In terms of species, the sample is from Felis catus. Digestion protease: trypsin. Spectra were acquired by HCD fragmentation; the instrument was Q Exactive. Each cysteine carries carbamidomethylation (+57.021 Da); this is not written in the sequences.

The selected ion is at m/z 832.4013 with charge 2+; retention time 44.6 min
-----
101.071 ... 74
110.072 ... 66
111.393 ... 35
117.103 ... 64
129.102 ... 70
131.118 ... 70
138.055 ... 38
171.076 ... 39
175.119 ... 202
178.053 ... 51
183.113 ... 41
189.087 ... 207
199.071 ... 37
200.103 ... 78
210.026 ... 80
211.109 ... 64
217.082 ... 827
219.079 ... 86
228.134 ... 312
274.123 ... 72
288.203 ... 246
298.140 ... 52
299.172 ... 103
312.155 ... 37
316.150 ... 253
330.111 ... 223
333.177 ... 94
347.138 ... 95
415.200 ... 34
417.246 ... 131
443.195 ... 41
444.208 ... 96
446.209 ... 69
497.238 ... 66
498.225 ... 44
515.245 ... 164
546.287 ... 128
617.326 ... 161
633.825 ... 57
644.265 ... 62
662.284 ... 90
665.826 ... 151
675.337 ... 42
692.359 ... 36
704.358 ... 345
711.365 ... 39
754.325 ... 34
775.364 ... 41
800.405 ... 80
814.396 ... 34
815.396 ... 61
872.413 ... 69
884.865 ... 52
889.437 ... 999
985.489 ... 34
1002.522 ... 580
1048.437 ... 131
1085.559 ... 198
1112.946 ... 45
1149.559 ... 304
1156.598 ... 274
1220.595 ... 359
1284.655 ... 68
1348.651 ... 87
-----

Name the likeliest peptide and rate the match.
SEVQAM[Oxidation]LGQSAEELR [high, 99%]

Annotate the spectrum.
101.071 is Imm-Q, 175.119 is y(1), 189.087 is a(2), 199.071 is b(2)-H2O, 200.103 is int QA, 217.082 is b(2), 219.079 is int AM[Oxidation], 228.134 is int VQ, 288.203 is y(2), 298.140 is b(3)-H2O, 299.172 is int VQA, 316.150 is b(3), 347.138 is int QAM[Oxidation], 417.246 is y(3), 444.208 is b(4), 446.209 is int VQAM[Oxidation], 497.238 is b(5)-H2O, 498.225 is b(5)-NH3, 515.245 is b(5), 546.287 is y(4), 617.326 is y(5), 644.265 is b(6)-H2O, 662.284 is b(6), 665.826 is y(12)-H2O(2+), 704.358 is y(6), 711.365 is b(7)-CH4SO, 775.364 is b(7), 800.405 is parent-CH4SO(2+), 815.396 is y(7)-NH3, 872.413 is y(8)-NH3, 889.437 is y(8), 985.489 is y(9)-NH3, 1002.522 is y(9), 1085.559 is y(10)-CH4SO, 1149.559 is y(10), 1156.598 is y(11)-CH4SO, 1220.595 is y(11), 1284.655 is y(12)-CH4SO, 1348.651 is y(12)

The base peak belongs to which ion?
For m/z 889.437, the assignment is y(8): the last 8 residues (GQSAEELR), charge 1+.